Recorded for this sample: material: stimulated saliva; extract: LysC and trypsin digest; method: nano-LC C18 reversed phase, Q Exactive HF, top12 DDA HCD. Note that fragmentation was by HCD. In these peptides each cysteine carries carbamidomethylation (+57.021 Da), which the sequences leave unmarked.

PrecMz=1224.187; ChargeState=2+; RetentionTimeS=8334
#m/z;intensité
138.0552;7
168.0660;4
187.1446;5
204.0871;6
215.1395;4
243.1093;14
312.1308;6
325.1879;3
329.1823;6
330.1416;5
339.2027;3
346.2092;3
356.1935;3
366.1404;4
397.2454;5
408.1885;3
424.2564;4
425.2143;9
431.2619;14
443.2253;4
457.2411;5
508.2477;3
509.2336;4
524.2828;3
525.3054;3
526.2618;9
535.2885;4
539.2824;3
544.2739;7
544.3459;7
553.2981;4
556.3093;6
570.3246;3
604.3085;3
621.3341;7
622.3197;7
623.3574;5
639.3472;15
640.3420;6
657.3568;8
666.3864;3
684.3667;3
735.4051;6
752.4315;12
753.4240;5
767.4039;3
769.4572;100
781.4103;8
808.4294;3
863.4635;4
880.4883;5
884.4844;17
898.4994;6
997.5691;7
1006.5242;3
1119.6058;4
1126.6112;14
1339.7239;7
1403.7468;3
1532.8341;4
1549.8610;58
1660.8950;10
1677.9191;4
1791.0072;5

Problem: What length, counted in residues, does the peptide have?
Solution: 22 residues in total.

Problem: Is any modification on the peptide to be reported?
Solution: No, none.

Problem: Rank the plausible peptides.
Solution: TINQSLLQPLNVEIDPQIGQVK (confidence 99%)

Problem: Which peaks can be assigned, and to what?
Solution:
- a2, 187.1446
- b2, 215.1395
- int. NQ, 243.1093
- int. NQS-H2O, 312.1308
- int. PLN, 325.1879
- b3, 329.1823
- int. NQS, 330.1416
- int. LQP, 339.2027
- int. INQ, 356.1935
- int. PLNV, 424.2564
- y4, 431.2619
- int. INQS, 443.2253
- b4, 457.2411
- int. PQIGQ, 524.2828
- b5-H2O, 526.2618
- b5, 544.2739
- y5, 544.3459
- int. PLNVE, 553.2981
- b6-H2O, 639.3472
- b6, 657.3568
- int. PLNVEI, 666.3864
- b7-H2O, 752.4315
- y7, 769.4572
- b8-H2O, 880.4883
- y8, 884.4844
- b8, 898.4994
- y9, 997.5691
- y10, 1126.6112
- y12, 1339.7239
- y14-NH3, 1532.8341
- y14, 1549.8610
- b15-H2O, 1660.8950
- y15, 1677.9191
- y16, 1791.0072

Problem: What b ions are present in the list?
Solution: b2, b3, b4, b5, b6 and b8.